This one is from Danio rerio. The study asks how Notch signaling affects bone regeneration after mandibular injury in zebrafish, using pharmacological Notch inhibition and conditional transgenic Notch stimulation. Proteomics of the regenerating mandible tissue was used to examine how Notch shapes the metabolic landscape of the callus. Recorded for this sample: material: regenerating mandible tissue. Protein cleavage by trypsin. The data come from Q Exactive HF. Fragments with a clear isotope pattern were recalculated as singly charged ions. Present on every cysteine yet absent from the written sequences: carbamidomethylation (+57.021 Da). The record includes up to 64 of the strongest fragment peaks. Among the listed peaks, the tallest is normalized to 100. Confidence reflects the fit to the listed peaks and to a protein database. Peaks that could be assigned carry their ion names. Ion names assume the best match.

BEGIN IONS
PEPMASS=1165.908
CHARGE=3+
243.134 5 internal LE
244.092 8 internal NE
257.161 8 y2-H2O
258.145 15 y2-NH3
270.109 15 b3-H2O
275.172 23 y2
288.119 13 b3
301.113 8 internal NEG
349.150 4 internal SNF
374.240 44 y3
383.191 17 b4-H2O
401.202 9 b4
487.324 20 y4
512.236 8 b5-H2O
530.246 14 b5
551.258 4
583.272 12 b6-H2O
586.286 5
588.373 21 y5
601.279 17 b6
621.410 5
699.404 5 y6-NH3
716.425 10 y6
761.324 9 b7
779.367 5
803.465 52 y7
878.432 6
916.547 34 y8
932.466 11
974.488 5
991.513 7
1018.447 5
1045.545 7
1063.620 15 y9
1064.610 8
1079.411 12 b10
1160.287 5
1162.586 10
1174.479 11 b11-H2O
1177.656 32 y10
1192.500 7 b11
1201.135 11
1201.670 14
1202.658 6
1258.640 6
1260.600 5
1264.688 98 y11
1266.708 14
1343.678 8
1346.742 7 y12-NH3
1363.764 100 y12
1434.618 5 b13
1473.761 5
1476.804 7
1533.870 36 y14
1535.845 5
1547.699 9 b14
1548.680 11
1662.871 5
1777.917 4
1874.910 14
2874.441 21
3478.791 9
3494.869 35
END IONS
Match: DATLEACCGTLQNLTANEGIVSNFLSQTIVQK
How sure: almost certain, 99%
Elemental formula: C147H243N41O53S2; Theoretical neutral mass: 3494.7021 Da; Explained intensity: 73%; Backbone bonds with an ion: 21 of 31; From protein: Plakophilin 1b (pkp1b, E7FBR0); Order not shown by the fragments: D1-T3, C8-T10, Q12-N13, T15-E18, G19-I20, Q31-K32